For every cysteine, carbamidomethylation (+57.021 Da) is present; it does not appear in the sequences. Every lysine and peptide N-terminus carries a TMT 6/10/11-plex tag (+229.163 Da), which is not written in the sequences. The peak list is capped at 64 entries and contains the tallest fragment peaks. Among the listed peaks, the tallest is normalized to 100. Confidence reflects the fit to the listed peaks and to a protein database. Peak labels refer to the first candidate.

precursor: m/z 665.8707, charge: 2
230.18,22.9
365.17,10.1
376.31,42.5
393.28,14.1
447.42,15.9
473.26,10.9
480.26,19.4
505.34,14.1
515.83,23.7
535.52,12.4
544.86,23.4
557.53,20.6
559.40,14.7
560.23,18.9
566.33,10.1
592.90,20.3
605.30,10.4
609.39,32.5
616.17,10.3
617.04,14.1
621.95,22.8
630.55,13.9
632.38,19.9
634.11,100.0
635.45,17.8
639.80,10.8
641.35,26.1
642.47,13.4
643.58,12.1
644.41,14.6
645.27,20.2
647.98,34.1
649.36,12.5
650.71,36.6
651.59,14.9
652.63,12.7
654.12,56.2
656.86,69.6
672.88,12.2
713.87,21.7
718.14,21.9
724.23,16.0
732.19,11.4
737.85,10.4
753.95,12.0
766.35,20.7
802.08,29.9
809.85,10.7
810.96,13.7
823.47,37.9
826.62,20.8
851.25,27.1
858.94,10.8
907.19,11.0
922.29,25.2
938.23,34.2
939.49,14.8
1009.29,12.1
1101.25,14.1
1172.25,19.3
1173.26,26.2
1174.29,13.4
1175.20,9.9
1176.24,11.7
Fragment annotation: a(1) 365.17; b(2) 480.26; precursor-H2O++ 656.86; b(4) 724.23; b(5) 823.47; y(7) 851.25; b(6) 922.29; y(8) 938.23; b(7) 1009.29
Best candidate: YSPFVVSFR, almost certain
Monoisotopic mass: 1329.7284 Da
Error: -1.2 ppm
Matched intensity: 19%
Cleavages seen: 6 of 8
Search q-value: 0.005
Measured neutral mass: 1329.727 Da
Residues the ladder does not order: P3-F4, F8-R9

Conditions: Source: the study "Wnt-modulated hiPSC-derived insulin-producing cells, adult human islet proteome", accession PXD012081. Sample species: Homo sapiens. Recorded for this sample: run type: fraction series; material: hiPSC-derived pancreatic endocrine cells and adult pancreatic islets (mixed in TMT pool); extract: basic pH reversed-phase peptide fraction. Cleaved with trypsin. For these measurements the instrument was Orbitrap Fusion and fragmentation was done by CID. The fragment scans are low resolution (about ±0.5 m/z).